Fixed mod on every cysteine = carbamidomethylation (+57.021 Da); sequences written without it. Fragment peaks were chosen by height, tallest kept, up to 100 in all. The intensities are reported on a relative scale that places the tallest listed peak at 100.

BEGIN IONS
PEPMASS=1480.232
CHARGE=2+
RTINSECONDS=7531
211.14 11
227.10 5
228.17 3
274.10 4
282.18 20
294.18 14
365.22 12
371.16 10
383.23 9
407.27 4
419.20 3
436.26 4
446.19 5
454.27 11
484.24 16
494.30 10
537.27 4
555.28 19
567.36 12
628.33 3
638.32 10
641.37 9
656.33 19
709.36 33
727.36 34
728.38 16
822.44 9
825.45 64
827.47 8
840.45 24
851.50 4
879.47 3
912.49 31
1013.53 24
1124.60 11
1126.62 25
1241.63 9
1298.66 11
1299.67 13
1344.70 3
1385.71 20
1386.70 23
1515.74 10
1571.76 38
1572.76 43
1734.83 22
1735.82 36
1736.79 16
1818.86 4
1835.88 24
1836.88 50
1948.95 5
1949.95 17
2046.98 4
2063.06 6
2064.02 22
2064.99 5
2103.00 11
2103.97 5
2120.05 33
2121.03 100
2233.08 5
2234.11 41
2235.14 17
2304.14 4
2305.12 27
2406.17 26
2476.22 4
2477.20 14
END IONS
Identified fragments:
y_2	294.18
y_3	407.27
y_4	494.30
y_5	641.37
y_7	825.45
y_8	912.49
y_9	1013.53
y_10	1126.62
y_11	1241.63
y_12	1298.66
y_13	1385.71
y_15	1571.76
y_16	1734.83
y_17	1835.88
y_18	1948.95
y_20	2120.05
y_21	2233.08
y_22	2304.14
y_24	2476.22
b_3	274.10
b_4	371.16
b_5	484.24
b_6	555.28
b_7	656.33
b_8	727.36
b_9	840.45
b_12	1124.60
y_17-NH3	1818.86
y_20-NH3	2103.00
b_6-H2O	537.27
b_7-H2O	638.32
b_8-H2O	709.36
b_9-H2O	822.44
b_10-H2O	879.47
internal PI	211.14
internal EP	227.10
internal PIA	282.18
internal PIAT	383.23
internal SPSF	419.20
internal PIATA	454.27
y_12 M+1	1299.67
y_13 M+1	1386.70
y_15 M+1	1572.76
y_17 M+1	1836.88
First choice: SGEPIATAIGNLTYGESGDLTSPSFSLFK - 99%
Calculated mass: 2958.4498 Da
Share of listed intensity explained: 64%
Bonds covered: 22 of 28
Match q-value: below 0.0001
Observed mass: 2958.449 Da

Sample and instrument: The digesting enzyme was trypsin. The mass spectrometer used for acquisition was Q Exactive.